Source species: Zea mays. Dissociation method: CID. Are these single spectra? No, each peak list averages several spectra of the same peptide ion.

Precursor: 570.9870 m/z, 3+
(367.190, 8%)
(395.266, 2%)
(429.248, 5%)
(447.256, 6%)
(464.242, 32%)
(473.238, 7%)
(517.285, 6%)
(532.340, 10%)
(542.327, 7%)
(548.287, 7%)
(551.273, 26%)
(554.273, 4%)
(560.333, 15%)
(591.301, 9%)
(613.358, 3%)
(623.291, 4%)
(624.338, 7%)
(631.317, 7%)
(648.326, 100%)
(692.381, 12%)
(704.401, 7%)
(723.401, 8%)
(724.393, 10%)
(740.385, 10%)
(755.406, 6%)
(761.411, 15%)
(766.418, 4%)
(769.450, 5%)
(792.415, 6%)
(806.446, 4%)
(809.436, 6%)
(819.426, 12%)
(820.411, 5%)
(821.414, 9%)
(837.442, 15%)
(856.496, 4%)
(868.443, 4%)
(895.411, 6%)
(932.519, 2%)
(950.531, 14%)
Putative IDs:
- VLFSLYNLLPSPYGK: 0.99
Elemental formula: C84H127N17O21
Backbone bonds with an ion: 10 of 14
Peaks accounted for: 367.190 y3+; 464.242 y4+; 551.273 y5+; 648.326 y6+; 761.411 y7+; 806.446 y14++; 447.256 b4+; 560.333 b5+; 723.401 b6+; 837.442 b7+; 950.531 b8+; 631.317 y6-NH3+; 856.496 y8-H2O+; 624.338 y11-NH3++; 429.248 b4-H2O+; 542.327 b5-H2O+; 819.426 b7-H2O+; 820.411 b7-NH3+; 932.519 b8-H2O+; 532.340 a5+; 809.436 a7+